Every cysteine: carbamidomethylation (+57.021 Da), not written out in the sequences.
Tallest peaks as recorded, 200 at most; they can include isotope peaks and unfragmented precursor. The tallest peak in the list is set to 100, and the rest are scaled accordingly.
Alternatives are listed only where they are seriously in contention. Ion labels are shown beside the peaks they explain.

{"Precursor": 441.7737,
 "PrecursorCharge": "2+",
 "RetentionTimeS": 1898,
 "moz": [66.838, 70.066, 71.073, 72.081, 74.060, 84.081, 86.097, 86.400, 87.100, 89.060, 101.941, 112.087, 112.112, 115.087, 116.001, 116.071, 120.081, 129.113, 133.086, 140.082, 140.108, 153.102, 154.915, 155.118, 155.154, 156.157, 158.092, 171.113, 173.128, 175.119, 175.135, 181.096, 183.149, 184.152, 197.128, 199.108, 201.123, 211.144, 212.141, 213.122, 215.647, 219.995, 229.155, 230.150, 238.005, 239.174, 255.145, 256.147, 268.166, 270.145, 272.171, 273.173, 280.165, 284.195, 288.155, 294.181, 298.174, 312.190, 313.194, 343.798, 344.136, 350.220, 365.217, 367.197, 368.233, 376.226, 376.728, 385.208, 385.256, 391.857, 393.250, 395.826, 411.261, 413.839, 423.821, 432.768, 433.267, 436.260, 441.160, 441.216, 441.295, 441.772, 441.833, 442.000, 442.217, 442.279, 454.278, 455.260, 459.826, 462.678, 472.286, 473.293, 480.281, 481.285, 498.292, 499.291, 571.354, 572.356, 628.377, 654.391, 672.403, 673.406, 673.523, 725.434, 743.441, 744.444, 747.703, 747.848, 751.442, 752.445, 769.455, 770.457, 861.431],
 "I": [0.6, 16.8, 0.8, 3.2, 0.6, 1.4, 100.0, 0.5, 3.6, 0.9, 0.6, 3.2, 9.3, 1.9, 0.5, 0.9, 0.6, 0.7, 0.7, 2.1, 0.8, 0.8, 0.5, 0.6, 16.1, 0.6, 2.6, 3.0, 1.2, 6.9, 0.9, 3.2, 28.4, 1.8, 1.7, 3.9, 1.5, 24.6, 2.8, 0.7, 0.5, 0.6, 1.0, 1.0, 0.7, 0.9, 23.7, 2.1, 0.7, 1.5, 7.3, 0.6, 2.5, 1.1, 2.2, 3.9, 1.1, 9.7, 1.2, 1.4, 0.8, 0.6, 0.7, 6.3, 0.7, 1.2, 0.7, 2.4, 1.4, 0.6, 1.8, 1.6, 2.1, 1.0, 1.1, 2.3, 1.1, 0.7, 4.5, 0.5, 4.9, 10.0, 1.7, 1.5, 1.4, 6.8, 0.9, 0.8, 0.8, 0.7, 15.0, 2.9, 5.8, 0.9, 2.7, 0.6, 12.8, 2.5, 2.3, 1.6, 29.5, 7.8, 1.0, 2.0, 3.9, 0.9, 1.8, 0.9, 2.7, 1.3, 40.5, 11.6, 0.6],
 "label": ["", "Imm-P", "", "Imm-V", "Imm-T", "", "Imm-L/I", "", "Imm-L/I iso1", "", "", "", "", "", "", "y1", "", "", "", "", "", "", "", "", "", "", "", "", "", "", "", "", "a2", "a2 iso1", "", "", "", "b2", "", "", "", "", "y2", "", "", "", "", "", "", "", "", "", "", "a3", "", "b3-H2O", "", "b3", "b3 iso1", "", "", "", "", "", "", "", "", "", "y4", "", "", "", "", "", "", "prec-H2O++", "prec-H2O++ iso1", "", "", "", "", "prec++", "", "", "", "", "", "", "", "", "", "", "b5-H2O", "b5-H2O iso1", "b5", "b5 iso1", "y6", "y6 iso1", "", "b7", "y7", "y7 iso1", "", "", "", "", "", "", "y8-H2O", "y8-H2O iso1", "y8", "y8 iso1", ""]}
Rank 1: IPTSVVGIP
Reliability: 80%

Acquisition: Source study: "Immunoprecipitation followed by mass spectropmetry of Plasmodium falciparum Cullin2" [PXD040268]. Species sampled: Plasmodium falciparum 3D7. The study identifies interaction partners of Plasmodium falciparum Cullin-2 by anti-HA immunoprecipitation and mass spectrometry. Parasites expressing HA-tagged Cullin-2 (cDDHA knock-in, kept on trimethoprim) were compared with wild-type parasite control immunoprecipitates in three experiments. Digested with trypsin. Mass spectrometer: Q Exactive HF. Fragmentation method: HCD.